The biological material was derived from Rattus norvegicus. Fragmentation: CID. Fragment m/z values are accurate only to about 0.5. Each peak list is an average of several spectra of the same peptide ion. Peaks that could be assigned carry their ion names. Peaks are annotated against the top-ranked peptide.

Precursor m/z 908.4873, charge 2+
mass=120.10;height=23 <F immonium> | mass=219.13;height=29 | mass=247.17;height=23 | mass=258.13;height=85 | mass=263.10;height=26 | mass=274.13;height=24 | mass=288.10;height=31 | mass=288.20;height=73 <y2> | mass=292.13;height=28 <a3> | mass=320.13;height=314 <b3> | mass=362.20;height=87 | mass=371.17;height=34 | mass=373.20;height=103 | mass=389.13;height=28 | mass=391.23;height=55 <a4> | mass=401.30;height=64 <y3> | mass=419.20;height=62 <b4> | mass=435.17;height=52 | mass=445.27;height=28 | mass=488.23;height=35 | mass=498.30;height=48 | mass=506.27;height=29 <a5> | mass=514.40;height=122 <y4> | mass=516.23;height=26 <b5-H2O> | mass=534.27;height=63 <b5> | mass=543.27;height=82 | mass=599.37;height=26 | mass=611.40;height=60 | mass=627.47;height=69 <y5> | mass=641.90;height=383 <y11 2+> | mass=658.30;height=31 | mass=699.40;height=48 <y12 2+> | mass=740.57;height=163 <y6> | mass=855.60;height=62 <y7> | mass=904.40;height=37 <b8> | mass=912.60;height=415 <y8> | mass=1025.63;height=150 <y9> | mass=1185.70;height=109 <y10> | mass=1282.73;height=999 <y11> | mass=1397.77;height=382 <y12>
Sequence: GDFVDPC[Carbamidomethyl]LGDLILILR
ID confidence: firm
Modified residues: carbamidomethylation on C7 | Calculated monoisotopic mass: 1814.9601 Da | Share of listed intensity explained: 82% | Protein's organism: Rattus norvegicus